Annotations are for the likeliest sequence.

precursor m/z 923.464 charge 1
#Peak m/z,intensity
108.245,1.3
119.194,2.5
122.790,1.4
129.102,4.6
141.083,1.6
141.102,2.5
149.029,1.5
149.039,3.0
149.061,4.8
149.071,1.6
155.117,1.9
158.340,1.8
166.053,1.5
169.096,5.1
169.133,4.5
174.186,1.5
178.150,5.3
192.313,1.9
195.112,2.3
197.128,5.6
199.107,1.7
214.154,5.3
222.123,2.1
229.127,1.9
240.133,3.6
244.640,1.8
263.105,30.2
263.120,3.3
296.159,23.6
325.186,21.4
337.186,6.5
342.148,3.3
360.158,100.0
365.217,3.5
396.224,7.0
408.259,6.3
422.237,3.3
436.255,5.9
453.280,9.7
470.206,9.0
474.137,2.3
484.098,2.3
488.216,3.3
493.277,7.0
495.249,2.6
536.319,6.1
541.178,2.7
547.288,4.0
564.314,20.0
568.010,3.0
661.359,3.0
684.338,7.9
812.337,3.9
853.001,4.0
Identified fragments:
ion	m/z
y3	360.158
y2	263.105
y3-CH4SO	296.159
int PVQ	325.186
b6	564.314
y4-H2O	470.206
y6	684.338
int APVQ	396.224
int PAPVQ	493.277
b4	337.186
a5	408.259
a6	536.319
b5	436.255
int PV	197.128
b2	169.096
int PV-CO	169.133
b6-NH3	547.288
b3	240.133
int PAPV	365.217
y4	488.216
y3-H2O	342.148
int PVQP	422.237
b7	661.359
a2	141.102
int PP	195.112
y2-CH4SO	199.107
y1	166.053
Peptide call: APAPVQPPM(+15.99) (high, 99%)
Monoisotopic mass: 922.4582 Da
Matched intensity: 79%
Bond coverage: 7 of 8
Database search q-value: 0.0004
Protein match: AT-rich interactive domain-containing protein 1A (ARID1A, O14497)
Organism: Homo sapiens
Observed mass: 922.457 Da

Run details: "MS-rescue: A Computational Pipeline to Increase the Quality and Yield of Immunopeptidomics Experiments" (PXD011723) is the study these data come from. Organism(s): Homo sapiens. No protease was added before measurement. The mass spectrometer used for acquisition was Orbitrap Fusion Lumos.